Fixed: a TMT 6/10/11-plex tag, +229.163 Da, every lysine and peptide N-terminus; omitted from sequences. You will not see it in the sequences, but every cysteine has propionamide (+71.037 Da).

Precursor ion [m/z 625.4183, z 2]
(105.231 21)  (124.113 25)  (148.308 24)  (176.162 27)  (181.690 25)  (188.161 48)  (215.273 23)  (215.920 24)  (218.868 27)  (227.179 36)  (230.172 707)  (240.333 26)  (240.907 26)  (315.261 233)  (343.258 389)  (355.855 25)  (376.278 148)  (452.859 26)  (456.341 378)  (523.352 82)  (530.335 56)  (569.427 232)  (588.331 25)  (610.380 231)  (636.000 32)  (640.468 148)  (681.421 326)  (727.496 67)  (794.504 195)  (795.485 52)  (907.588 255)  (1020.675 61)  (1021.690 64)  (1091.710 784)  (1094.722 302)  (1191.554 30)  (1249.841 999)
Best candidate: LLLASFK (99%)
Molecular formula: C55[13C]8H106N10[15N]2O13 | Share of listed intensity explained: 72% | Cleavages seen: 6 of 6 | Protein: Syntaxin-8 (Stx8, O88983) | Protein's organism: Mus musculus
Matched peaks:
* 376.278 = y1
* 523.352 = y2
* 610.380 = y3
* 681.421 = y4
* 794.504 = y5
* 907.588 = y6
* 343.258 = b1
* 456.341 = b2
* 569.427 = b3
* 640.468 = b4
* 727.496 = b5
* 315.261 = a1
* 1249.841 = prec
* 227.179 = internal-LL
* 230.172 = tag ion

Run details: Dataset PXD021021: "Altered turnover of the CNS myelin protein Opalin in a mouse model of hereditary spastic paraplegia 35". organism=Mus musculus. Experimental condition: material: brain myelin; mixed conditions: wild type and FA2H knockout at 6, 13 and 17 months. Cleaved with trypsin. Note that the instrument was LTQ Orbitrap Velos. Charge deconvolution was applied to those fragments whose charge was readable.